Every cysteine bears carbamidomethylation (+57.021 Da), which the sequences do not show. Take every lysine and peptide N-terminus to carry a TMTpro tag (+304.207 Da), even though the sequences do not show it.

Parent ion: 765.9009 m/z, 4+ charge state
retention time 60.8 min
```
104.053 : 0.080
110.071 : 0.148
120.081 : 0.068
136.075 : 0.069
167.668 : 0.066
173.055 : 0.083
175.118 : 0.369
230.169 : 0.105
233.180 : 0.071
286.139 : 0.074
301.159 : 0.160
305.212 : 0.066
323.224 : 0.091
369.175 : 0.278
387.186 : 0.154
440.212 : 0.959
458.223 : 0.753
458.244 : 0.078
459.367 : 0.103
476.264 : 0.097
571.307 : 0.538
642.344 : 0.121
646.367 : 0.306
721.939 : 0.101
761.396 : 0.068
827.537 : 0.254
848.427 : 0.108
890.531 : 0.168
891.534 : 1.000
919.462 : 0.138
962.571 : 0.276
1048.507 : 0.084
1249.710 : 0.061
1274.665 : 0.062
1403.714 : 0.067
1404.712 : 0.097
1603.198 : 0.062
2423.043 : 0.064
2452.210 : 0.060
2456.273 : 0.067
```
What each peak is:
104.053 imm M
110.071 imm H
120.081 imm F
175.118 y(1)
286.139 internal EGV
305.212 tag ion
476.264 y(4)
646.367 y(6)
761.396 y(7)
848.427 y(8)
919.462 y(9)
1048.507 y(10)
1274.665 y(12)
1403.714 y(13)
1404.712 y(13) iso1
Interpretation: IENHEGVRRFDEILEASDGIMVAR 0.90
PTMs: only the fixed ones; Calculated monoisotopic mass: 3059.5783 Da; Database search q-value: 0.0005; Protein match: Pyruvate kinase PKM (PKM, P14618); Taxon: Homo sapiens; Precursor neutral mass: 3059.574 Da

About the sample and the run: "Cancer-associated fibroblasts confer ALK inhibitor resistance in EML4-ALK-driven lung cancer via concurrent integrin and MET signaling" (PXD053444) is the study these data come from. The sample was taken from Homo sapiens. Conditions of this sample: run type: fraction series; extract: whole proteome (no phospho-enrichment); tmt channels: vehicle (DMSO) or ALK inhibitor (AL1), monoculture or coculture with fibroblasts, 4 replicates each; fraction: 11. The enzyme used for digestion was trypsin. The spectra come from Q Exactive, and fragmentation was by HCD.